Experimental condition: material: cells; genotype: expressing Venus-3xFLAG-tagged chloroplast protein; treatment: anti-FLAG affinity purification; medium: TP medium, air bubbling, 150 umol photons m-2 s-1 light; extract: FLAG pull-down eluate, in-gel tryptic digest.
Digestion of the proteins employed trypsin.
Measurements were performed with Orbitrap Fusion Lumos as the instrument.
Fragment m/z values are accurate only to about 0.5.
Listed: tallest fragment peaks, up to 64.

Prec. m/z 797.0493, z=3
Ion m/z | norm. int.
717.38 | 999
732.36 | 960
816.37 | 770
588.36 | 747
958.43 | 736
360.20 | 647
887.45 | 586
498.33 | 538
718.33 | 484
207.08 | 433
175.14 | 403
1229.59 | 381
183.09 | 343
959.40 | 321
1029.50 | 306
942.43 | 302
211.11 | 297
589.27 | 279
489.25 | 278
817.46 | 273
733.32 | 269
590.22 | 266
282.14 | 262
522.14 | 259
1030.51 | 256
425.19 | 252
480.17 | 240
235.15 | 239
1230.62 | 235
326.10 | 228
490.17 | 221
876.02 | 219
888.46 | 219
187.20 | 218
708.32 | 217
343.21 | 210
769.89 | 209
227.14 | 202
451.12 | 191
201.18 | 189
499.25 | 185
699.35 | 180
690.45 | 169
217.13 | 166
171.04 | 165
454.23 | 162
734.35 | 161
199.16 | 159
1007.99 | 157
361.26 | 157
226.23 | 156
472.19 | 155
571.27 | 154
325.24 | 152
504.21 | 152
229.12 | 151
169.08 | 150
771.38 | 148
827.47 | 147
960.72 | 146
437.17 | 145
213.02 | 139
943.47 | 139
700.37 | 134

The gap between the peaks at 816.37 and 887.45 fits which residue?
Measured gap 71.08 versus residue mass 71.04: a match to alanine (A).

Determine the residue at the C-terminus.
R = arginine.

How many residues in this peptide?
The peptide has 23 residues.

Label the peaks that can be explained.
175.14 → y1 +R
360.20 → y3 +GQ
489.25 → y4 +E
588.36 → y5 +V
717.38 → y6 +E
816.37 → y7 +V
887.45 → y8 +A
958.43 → y9 +A
1029.50 → y10 +A
235.15 → b2 +AY
522.14 → b5 +GDD
732.36 → b7 +PL
942.43 → b9 +PL
1229.59 → b12 +ATD
343.21 → y3-17
472.19 → y4-17
571.27 → y5-17
699.35 → y6-18
217.13 → b2-18
504.21 → b5-18
207.08 → a2
361.26 → y3+i
589.27 → y5+i
718.33 → y6+i
733.32 → b7+i
817.46 → y7+i
888.46 → y8+i
943.47 → b9+i
959.40 → y9+i
1230.62 → b12+i

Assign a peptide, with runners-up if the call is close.
AYGDDPLPLATDMAAAVEVEGQR - 99%

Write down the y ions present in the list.
y1, y3, y4, y5, y6, y7, y8, y9 and y10.

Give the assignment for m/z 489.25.
The peak at m/z 489.25 belongs to y4, i.e. the last 4 residues (EGQR), charge 1+.

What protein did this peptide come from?
SAP domain-containing protein (CHLRE_15g635650v5, A0A0M5MUP5), residues 1458 to 1480.